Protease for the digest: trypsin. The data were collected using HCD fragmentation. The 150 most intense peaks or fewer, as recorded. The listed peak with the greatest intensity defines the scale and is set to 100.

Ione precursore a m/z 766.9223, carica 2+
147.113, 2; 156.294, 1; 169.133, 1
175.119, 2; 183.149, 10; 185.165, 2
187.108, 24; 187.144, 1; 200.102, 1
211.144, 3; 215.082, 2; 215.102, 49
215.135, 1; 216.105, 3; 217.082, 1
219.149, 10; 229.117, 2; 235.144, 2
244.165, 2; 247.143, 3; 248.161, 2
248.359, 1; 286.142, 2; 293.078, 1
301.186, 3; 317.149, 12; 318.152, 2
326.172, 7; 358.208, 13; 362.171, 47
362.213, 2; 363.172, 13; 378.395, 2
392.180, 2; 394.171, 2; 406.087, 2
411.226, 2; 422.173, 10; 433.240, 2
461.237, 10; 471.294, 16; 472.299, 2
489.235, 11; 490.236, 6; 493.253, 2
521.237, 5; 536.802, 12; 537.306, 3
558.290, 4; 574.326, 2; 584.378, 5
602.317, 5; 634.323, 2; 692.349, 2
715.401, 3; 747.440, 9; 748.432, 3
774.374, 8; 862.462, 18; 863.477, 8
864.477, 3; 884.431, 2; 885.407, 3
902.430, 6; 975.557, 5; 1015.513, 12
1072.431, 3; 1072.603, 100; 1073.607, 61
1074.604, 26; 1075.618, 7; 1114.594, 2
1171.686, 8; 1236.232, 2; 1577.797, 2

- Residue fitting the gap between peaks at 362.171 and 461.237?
  For a gap of 99.066, the match is valine (V), with residue mass 99.068.

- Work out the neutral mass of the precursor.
  Using (m/z − 1.00728) × 2, the mass is 1531.830 Da.

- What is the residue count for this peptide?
  The peptide is 14 residues long.

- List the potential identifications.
  DVFVPIDYIIGGPK - 0.99

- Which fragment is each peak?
  147.11 y1, 244.17 y2, 301.19 y3, 358.21 y4, 471.29 y5, 584.38 y6, 747.44 y7, 862.46 y8, 975.56 y9, 1072.60 y10, 536.80 y10++, 1171.69 y11, 215.10 b2, 362.17 b3, 461.24 b4, 558.29 b5, 187.11 a2, 183.15 internal PI-CO, 211.14 internal PI, 219.15 internal VF-CO, 229.12 internal ID, 247.14 internal VF, 326.17 internal PID, 392.18 internal IDY, 489.24 internal PIDY, 602.32 internal PIDYI, 715.40 internal PIDYII, 216.11 b2 M+1, 363.17 b3 M+1, 472.30 y5 M+1, 490.24 internal PIDY M+1, 537.31 y10++ M+1, 1073.61 y10 M+1, 1074.60 y10 M+2

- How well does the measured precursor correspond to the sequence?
  Calculated m/z 766.9216 implies an error of +0.9 ppm.